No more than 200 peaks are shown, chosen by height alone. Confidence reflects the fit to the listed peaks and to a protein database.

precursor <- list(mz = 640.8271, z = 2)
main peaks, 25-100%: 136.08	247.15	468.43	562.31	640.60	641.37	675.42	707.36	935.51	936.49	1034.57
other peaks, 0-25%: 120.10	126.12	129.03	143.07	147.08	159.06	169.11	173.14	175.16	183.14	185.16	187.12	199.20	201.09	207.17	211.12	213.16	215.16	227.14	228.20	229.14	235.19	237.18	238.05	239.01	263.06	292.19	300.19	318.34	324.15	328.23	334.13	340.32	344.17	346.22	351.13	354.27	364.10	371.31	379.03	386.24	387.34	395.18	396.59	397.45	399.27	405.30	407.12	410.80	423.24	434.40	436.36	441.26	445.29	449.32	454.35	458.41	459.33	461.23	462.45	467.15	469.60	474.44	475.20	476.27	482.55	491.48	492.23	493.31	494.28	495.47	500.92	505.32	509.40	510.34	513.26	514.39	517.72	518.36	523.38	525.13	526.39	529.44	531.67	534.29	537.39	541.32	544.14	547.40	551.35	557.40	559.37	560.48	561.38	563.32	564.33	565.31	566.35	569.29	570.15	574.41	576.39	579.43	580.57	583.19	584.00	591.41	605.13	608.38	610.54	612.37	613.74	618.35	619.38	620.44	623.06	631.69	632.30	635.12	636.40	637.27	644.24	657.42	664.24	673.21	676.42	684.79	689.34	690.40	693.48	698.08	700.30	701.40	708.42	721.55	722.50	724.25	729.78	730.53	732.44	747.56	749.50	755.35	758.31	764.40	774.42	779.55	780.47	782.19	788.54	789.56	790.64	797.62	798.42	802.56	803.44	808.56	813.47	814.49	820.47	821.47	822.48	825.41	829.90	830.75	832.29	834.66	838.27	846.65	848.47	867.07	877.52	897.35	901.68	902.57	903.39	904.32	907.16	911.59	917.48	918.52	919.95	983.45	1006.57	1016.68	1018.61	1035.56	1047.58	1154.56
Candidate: EGHVAAAALDVLD (secure, 99%)
Mods: none | Chemical formula: C55H89N15O20 | Mass error: -0.9 ppm | Cleavages seen: 10 of 12 | Source protein: D-3-phosphoglycerate dehydrogenase (Ccel_1189, B8I0H1) | Observed mass: 1279.640 Da | Peptide ends: one end was not made by the enzyme | Residues the ladder does not order: E1-G2, L12-D13
Fragment assignments: 169.11 [b(2)-H2O] | 187.12 [b(2)] | 229.14 [y(2)-H2O] | 247.15 [y(2)] | 324.15 [b(3)] | 346.22 [y(3)] | 410.80 [b(9)²⁺] | 423.24 [b(4)] | 461.23 [y(4)] | 468.43 [b(10)²⁺] | 476.27 [b(5)-H2O] | 494.28 [b(5)] | 495.47 [b(5) M+1] | 565.31 [b(6)] | 566.35 [b(6) M+1] | 574.41 [y(5)] | 618.35 [b(7)-H2O] | 636.40 [b(7)] | 637.27 [b(7) M+1] | 689.34 [b(8)-H2O] | 690.40 [b(8)-H2O M+1] | 707.36 [b(8)] | 708.42 [b(8) M+1] | 820.47 [b(9)] | 821.47 [b(9) M+1] | 917.48 [b(10)-H2O] | 918.52 [b(10)-H2O M+1] | 935.51 [b(10)] | 936.49 [b(10) M+1] | 1034.57 [b(11)] | 1035.56 [b(11) M+1]

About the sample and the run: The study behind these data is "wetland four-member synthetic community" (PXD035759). Experimental condition: organism: Ruminiclostridium cellulolyticum + Desulfovibrio vulgaris + Methanospirillum hungatei + Methanosaeta concilii; strain: H10 + Hildenborough + JF-1 + GP6; material: cells (quad-culture cell pellet); medium: modified VM medium with 10 g/L cellulose. The protease here was trypsin. Data were collected with HCD fragmentation on LTQ Orbitrap Elite. Fragment masses are of low resolution, good to about 0.5 m/z.